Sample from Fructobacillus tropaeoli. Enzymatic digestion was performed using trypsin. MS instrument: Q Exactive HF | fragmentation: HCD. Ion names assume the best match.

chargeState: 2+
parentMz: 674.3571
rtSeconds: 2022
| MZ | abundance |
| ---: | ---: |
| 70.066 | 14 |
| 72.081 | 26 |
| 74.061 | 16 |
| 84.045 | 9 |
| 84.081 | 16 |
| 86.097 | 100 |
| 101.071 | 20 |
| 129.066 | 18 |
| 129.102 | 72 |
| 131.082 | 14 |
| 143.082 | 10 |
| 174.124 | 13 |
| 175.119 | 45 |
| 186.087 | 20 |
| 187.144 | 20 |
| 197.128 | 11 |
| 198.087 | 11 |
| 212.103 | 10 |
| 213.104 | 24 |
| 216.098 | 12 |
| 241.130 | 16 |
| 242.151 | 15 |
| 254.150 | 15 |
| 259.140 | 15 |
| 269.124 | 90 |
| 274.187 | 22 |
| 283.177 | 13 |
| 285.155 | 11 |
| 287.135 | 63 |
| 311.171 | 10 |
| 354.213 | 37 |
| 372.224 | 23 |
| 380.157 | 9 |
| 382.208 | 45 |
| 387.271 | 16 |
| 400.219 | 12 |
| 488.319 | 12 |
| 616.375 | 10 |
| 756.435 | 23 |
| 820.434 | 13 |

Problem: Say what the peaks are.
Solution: {"175.119": "y1+", "274.187": "y2+", "387.271": "y3+", "488.319": "y4+", "616.375": "y5+", "382.208": "y6++", "820.434": "y7+", "129.066": "b2+", "186.087": "b3+", "287.135": "b4+", "400.219": "b5+", "756.435": "y7-CH4SO+", "269.124": "b4-H2O+", "101.071": "a2+", "259.140": "a4+", "372.224": "a5+", "198.087": "int GGT-H2O", "216.098": "int GGT", "242.151": "int IQ", "72.081": "V immonium", "74.061": "T immonium", "84.045": "Q-NH3 immonium", "86.097": "L/I immonium"}

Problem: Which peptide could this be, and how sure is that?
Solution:
1) AGGTIQGM[+15.9949]QTLVR [0.99]

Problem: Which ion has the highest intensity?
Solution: The annotation at m/z 86.097 is L/I immonium, which stands for the immonium ion of leucine or isoleucine.

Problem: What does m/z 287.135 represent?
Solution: m/z 287.135 is assigned as b4+, that is, the first 4 residues (AGGT), charge 1+.